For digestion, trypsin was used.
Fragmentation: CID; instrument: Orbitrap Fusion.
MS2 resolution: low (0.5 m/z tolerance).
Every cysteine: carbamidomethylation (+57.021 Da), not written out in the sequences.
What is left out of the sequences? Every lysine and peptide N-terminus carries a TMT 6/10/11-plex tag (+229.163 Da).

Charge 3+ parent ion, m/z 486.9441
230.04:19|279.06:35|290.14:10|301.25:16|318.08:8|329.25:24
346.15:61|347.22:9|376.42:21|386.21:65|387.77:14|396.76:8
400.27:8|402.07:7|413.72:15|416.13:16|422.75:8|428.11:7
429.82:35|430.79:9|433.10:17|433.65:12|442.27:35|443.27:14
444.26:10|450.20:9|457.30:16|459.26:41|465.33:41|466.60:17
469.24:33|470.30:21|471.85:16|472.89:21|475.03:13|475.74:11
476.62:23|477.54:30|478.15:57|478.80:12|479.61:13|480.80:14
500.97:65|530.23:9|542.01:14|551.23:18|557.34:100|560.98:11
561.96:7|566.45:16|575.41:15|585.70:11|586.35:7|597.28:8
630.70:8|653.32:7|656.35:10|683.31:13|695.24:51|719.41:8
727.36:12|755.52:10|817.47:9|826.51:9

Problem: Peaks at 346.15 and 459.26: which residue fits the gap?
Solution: The distance between the peaks is 113.11, which fits the residue mass of leucine or isoleucine (L/I), 113.08.

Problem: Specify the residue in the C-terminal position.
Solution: Arginine (R)

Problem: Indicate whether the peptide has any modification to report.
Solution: No, none.

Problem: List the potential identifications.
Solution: VTAEVEAALGNR 99%

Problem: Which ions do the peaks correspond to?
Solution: a1 or y6 2+ at 301.25, b1 at 329.25, y3 at 346.15, b6 2+ at 429.82, y4 at 459.26, b7 2+ at 465.33, b8 2+ at 500.97, y5 at 530.23, b9 2+ at 557.34, b10 2+ at 585.70

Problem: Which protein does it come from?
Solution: Phosphoglucosamine mutase (glmM, P31120), residues 394 to 405.